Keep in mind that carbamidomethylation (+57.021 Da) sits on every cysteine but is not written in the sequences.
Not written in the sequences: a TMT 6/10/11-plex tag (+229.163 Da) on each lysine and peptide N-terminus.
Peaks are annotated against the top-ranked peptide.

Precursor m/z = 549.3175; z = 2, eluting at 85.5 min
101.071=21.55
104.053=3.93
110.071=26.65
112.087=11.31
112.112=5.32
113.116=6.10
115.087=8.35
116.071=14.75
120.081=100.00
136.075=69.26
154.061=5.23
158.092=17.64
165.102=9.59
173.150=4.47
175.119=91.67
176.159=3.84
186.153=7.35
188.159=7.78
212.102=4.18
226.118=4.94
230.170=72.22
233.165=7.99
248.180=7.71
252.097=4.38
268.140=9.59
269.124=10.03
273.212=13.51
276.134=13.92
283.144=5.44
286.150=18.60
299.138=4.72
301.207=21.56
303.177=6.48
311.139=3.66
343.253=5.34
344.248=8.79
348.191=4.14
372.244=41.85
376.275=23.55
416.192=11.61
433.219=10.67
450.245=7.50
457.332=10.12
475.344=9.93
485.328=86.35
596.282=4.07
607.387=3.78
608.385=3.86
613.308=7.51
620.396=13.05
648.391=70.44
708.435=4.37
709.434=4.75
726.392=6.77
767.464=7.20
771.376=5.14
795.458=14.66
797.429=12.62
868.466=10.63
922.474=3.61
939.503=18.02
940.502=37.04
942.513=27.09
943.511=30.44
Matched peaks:
101.071 immonium Q
112.087 immonium R-NH3
120.081 immonium F
136.075 immonium Y
158.092 y1-NH3
175.119 y1
230.170 whole tag
273.212 a1
276.134 internal FQ
283.144 internal YF-CO
286.150 y2-NH3
301.207 b1
303.177 y2
311.139 internal YF
344.248 a2
348.191 internal ALY
372.244 b2
433.219 y3-NH3
450.245 y3
457.332 a3
485.328 b3
596.282 y4-NH3
613.308 y4
620.396 a4
648.391 b4
726.392 y5
767.464 a5
795.458 b5
797.429 y6
ID: AALYFQR (0.99)
Modifications: only the fixed ones; Formula: C49[13C]4H81N12[15N]O12; Mass error: -2.5 ppm; Share of listed intensity explained: 68%; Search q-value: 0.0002; Stretches of unproven order: none

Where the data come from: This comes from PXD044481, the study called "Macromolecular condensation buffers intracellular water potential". This one is from Mus musculus. Recorded for this sample: material: primary lung fibroblasts; tmt channels: control, hypoosmotic, hyperosmotic, low temperature, high temperature (duplicates) mixed in one run. Peptides were produced with trypsin as the protease. Spectra from Q Exactive, fragmentation method HCD.